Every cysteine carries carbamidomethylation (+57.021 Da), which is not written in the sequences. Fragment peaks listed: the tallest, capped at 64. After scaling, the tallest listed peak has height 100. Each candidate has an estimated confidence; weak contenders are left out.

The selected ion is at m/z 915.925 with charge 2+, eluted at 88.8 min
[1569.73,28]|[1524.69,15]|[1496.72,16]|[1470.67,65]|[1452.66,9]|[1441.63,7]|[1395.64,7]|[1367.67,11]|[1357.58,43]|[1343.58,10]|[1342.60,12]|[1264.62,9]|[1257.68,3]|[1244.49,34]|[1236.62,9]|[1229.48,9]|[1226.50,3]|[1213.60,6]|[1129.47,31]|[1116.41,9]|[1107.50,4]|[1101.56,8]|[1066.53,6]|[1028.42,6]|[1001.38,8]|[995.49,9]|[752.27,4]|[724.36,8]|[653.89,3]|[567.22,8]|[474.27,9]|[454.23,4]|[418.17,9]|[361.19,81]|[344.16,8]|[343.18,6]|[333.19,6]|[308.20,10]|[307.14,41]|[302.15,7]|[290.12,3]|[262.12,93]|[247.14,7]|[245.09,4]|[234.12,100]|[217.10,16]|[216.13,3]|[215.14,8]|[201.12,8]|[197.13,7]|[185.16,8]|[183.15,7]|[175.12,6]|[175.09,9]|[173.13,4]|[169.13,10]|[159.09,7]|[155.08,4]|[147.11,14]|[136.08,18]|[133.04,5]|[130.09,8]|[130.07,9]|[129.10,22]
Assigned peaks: a2 234.12, b2 262.12, b3 361.19, y11 1470.67, y10 1357.58, y2 307.14, y9 1244.49, y12 1569.73, y1-H2O 129.10, imm Y 136.08, a12 1496.72, b12 1524.69, y1 147.11, a11 1367.67, y11-H2O 1452.66, y3-H2O 418.17, b4 474.27, a10 1236.62, b10 1264.62, b6 724.36, y1-NH3 130.09, int. TL 215.14, b3-NH3 344.16, b9 1101.56, y4 567.22, int. FV 247.14, int. TL-H2O 197.13, b11 1395.64, a3 333.19, b3-H2O 343.18, imm C(cam) 133.04, b2-NH3 245.09, y8 1107.50, y9-H2O 1226.50, y2-NH3 290.12
Best match: NFVLLDTLYYMECK, carrying a sodium ion in place of a proton (+21.982 Da) at an undetermined site
Estimated probability: 0.90
Source protein: Sushi domain-containing protein (DPMN_097607, A0A9D4R5W0) | Neutral mass: 1829.835 Da

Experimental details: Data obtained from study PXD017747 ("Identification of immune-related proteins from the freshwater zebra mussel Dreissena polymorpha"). In terms of species, the sample is from Dreissena polymorpha. The sample was digested using trypsin. Spectrometer: Q Exactive HF.